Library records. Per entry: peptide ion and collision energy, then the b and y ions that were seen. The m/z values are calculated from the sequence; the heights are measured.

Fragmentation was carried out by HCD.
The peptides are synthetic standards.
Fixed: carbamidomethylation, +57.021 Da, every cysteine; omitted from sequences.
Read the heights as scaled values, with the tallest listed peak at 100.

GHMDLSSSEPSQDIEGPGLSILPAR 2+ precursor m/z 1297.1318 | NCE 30
175.119	20	y1
195.088	78	b2
326.128	44	b3
343.209	100	y3
441.155	73	b4
456.293	34	y4
554.239	75	b5
569.377	9	y5
641.271	40	b6
656.409	34	y6
728.303	21	b7
769.493	5	y7
815.335	20	b8
826.515	3	y8
923.567	32	y9
944.378	88	b9
980.589	88	y10
1109.631	42	y11
1222.715	44	y12
1256.521	9	b12
1337.742	21	y13
1371.548	10	b13
1465.801	10	y14
1484.632	9	b14
1613.675	4	b15
1649.886	79	y16
1778.928	8	y17
1865.960	3	y18
1952.992	4	y19

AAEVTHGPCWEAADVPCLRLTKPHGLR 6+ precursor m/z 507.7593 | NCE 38
143.081	35	b2
175.119	17	y1
241.645	8	y4++
272.124	11	b3
288.203	1	y2
290.172	15	y5++
345.224	14	y3
354.219	1	y6++
450.931	2	y11+++
462.206	3	b9++
472.240	1	b5
482.283	14	y4
483.282	65	y12+++
516.305	5	y13+++
539.336	2	y9++
554.647	1	y14+++
555.245	2	b10++
579.336	31	y5
595.878	7	y10++
609.299	4	b6
619.767	1	b11++
666.321	5	b7
675.893	18	y11++
707.431	4	y6
724.419	100	y12++
773.954	15	y13++
808.479	3	y7
831.467	13	y14++
866.986	4	y15++
902.504	1	y16++
921.563	2	y8
923.404	10	b9
1109.483	3	b10
1238.526	1	b11

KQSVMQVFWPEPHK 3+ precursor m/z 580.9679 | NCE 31
147.113	11	y1
284.172	3	y2
287.655	3	b5++
304.164	11	y5++
351.684	9	b6++
381.224	64	y3
397.203	3	y6++
401.218	3	b7++
443.261	9	b4
474.752	2	b8++
510.267	3	y4
567.792	2	b9++
574.302	18	b5
607.320	100	y5
702.360	40	b6
793.399	37	y6
797.895	3	b13++
801.429	40	b7
940.468	26	y7
948.497	32	b8
1039.536	6	y8
1134.576	2	b9